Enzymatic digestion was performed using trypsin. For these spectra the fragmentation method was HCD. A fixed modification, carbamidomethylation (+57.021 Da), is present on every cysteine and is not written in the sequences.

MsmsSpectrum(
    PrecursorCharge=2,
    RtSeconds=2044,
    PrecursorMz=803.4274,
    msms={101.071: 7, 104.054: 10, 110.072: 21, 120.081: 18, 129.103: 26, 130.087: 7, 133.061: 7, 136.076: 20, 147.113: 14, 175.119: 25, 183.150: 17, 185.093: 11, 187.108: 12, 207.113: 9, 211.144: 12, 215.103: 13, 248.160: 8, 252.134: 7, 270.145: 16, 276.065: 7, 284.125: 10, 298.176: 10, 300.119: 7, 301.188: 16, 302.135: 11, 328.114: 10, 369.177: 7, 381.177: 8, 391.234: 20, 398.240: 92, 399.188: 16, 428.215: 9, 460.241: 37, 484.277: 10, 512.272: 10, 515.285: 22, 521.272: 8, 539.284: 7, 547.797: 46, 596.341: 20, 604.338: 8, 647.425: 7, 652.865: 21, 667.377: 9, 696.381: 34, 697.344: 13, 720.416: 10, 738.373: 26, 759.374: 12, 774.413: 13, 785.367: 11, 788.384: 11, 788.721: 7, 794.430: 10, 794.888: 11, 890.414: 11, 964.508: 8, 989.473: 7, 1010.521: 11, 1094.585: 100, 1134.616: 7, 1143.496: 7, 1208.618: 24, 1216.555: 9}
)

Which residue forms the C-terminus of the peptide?
That is lysine (K).

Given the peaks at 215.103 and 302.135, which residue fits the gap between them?
The observed gap, 87.032, agrees with the residue mass of serine (S), 87.032.

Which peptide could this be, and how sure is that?
- VDSPLPSDKAPTPPGK | 99%

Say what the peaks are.
129.10 y1-H2O
130.09 y1-NH3
147.11 y1
183.15 int PL-CO
185.09 int SP
187.11 a2
211.14 int PL
215.10 b2
252.13 int PPG
270.15 int APT
284.13 b3-H2O
298.18 int SPL
300.12 int DSP
301.19 y3
302.14 b3
381.18 b4-H2O
398.24 y4
399.19 b4
428.22 int PSDK
484.28 a5
512.27 b5
539.28 y11-NH3(2+)
547.80 y11(2+)
596.34 y6
604.34 y12(2+)
652.87 y13(2+)
667.38 y7
696.38 y14(2+)
794.43 parent-H2O(2+)
1010.52 b10
1094.59 y11
1208.62 b12

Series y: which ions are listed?
y1, y3, y4, y6, y7, y11, y12, y13 and y14.

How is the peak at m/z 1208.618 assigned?
At m/z 1208.618: b12, corresponding to the first 12 residues (VDSPLPSDKAPT), charge 1+.

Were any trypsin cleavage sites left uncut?
Cleavage did not occur after K9; the total is 1.

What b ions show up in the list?
b2, b3, b4, b5, b10 and b12.